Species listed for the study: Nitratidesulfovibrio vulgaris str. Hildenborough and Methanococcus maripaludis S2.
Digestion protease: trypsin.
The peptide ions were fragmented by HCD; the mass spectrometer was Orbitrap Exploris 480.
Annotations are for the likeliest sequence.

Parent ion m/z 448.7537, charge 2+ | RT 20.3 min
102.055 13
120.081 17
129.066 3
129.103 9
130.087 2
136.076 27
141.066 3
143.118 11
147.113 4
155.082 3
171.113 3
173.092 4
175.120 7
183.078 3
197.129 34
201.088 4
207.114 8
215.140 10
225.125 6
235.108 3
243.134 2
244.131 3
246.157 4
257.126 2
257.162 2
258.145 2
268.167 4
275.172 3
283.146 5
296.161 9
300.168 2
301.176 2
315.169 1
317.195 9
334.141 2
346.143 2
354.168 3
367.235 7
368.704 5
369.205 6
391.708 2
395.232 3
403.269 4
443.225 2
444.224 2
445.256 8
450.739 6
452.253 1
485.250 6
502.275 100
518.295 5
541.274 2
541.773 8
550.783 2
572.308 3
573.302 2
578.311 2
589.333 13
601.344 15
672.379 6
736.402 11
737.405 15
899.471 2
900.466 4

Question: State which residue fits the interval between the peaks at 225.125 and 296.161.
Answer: The residue mass of alanine (A) is 71.037, which matches the gap of 71.036.

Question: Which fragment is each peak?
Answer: 175.120: y1 +R; 246.157: y2 +A; 317.195: y3 +A; 445.256: y4 +Q; 502.275: y5 +G; 601.344: y6 +V; 301.176: y6²⁺; 672.379: y7 +A; 225.125: b2 +(-17.03)-QL; 296.161: b3 +A; 395.232: b4 +V; 452.253: b5 +G; 300.168: y3-NH3; 485.250: y5-NH3; 207.114: b2-H2O; 197.129: a2; 268.167: a3; 367.235: a4; 143.118: internal-AV-CO; 171.113: internal-AV; 257.126: internal-GQA

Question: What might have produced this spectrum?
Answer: (-17.03)-QLAVGQAAR
Conf.: 0.99
Further peaks fit a co-eluting peptide: ELEAYFADKQK (3+, m/z 447.90): 147.113: y1; 243.134: b2; 275.172: y2; 403.269: y3; 518.295: y4; 589.333: y5; 736.402: y6; 899.471: y7